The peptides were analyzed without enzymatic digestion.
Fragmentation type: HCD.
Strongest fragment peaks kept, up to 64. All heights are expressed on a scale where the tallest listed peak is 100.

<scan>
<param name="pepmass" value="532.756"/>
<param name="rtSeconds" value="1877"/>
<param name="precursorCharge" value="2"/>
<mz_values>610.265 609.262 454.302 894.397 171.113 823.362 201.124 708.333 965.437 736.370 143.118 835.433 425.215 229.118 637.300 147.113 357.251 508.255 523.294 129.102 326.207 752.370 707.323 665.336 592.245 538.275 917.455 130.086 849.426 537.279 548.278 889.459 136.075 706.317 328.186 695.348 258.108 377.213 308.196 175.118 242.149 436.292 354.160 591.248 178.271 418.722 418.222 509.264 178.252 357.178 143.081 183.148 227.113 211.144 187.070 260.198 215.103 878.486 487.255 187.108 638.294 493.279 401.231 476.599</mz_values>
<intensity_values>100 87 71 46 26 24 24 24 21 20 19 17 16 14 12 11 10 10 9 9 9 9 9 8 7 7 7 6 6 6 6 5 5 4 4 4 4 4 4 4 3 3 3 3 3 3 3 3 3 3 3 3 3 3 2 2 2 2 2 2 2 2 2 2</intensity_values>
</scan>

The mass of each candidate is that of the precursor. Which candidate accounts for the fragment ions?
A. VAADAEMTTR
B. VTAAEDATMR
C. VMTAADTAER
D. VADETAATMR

VAADAEMTTR, choice A. Matched b and y ions per candidate: 11 for A, 3 for B, 2 for C and 4 for D.

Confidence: 99%
Annotation: 175.118: y1 +R; 377.213: y3 +TT; 508.255: y4 +M; 637.300: y5 +E; 708.333: y6 +A; 823.362: y7 +D; 894.397: y8 +A; 965.437: y9 +A; 171.113: b2 +VA; 242.149: b3 +A; 357.178: b4 +D; 143.118: a2; 258.108: AAD internal